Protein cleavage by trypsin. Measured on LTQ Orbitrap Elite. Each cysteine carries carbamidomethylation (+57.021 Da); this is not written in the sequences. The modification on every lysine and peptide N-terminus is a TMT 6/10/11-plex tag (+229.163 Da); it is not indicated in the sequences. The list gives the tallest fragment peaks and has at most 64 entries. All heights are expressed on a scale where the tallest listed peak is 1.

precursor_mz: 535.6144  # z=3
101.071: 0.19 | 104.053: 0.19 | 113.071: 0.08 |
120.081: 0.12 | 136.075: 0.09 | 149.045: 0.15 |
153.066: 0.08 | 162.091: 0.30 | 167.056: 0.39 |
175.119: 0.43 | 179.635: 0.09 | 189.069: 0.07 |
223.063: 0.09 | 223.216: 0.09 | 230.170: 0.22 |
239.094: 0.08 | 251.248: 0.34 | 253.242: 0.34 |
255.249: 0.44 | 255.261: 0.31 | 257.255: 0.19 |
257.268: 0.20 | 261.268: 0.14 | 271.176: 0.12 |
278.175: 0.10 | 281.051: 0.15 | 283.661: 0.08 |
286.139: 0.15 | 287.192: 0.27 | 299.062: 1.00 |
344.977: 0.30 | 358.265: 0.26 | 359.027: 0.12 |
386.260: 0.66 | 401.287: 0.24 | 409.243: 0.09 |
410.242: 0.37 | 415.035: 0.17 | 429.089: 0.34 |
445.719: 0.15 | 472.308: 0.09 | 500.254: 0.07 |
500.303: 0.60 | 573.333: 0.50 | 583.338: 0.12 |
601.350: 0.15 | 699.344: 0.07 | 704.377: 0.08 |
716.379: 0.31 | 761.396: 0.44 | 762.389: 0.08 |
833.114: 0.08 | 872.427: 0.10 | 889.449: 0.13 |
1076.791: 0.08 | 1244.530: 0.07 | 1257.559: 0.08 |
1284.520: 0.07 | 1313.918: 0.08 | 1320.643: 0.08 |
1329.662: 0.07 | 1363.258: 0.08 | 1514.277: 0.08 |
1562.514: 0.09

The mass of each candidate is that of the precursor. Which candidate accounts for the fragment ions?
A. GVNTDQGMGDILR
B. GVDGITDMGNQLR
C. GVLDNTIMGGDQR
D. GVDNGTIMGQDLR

GVNTDQGMGDILR, option A.

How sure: near certain
Annotation:
y1+: 175.119
y3+: 401.287
y5+: 573.333
y6+: 704.377
y7+: 761.396
y8+: 889.449
b1+: 287.192
b2+: 386.260
b3+: 500.303
b4+: 601.350
b5+: 716.379
y2-NH3+: 271.176
y8-NH3+: 872.427
b4-H2O+: 583.338
b5-NH3+: 699.344
a2+: 358.265
a3+: 472.308
GDI internal: 286.139
immonium Q: 101.071
immonium M: 104.053
tag ion: 230.170